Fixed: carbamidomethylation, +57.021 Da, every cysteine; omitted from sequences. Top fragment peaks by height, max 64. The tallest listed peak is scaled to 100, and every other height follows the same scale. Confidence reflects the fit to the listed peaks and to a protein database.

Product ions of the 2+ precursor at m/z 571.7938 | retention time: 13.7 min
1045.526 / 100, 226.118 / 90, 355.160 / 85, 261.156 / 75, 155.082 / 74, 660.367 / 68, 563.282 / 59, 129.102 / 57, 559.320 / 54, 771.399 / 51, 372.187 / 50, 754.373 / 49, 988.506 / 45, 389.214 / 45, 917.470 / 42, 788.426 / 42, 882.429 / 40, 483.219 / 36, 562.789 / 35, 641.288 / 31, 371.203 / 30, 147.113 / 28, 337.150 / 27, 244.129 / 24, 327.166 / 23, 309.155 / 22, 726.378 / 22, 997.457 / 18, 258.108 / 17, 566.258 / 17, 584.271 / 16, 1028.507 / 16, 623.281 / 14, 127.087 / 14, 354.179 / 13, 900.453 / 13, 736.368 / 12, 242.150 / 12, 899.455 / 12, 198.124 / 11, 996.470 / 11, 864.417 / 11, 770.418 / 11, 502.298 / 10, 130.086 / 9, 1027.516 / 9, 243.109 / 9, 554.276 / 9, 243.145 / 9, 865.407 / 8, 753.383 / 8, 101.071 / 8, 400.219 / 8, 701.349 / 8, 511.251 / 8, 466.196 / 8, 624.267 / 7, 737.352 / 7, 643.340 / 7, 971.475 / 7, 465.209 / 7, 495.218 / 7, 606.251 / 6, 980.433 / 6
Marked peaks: y1 147.11, y2 261.16, y3 389.21, y4 502.30, y5 559.32, y6 660.37, y7 788.43, y8 917.47, y9 988.51, y10 1045.53, b2 155.08, b3 226.12, b4 355.16, b5 483.22, b6 584.27, b7 641.29, b8 754.37, b9 882.43, b10 996.47, y1-18 129.10, y1-17 130.09, y2-18 243.15, y2-17 244.13, y3-18 371.20, y3-17 372.19, y6-17 643.34, y7-18 770.42, y7-17 771.40, y8-18 899.46, y9-17 971.48, y10-18 1027.52, y10-17 1028.51, b4-18 337.15, b5-18 465.21, b5-17 466.20, b6-18 566.26, b7-18 623.28, b7-17 624.27, b8-18 736.37, b8-17 737.35, b9-18 864.42, b9-17 865.41, a2 127.09, a3 198.12, a4 327.17, a8 726.38, precursor-18^2 562.79, precursor-17^2 563.28, internal IQ 242.15, internal QN 243.11, internal EQ 258.11, internal QTGI 400.22, imm. Q 101.07, y8-18 13C 900.45
Top hit: PGAEQTGIQNK (0.99)
Chemical formula: C47H79N15O18 | Precursor error: +0.3 ppm | Explained intensity: 94% | Backbone bonds with an ion: 10 of 10 | Neutral mass: 1141.573 Da

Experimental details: The data were collected using HCD fragmentation. These are synthetic peptides, not a digest.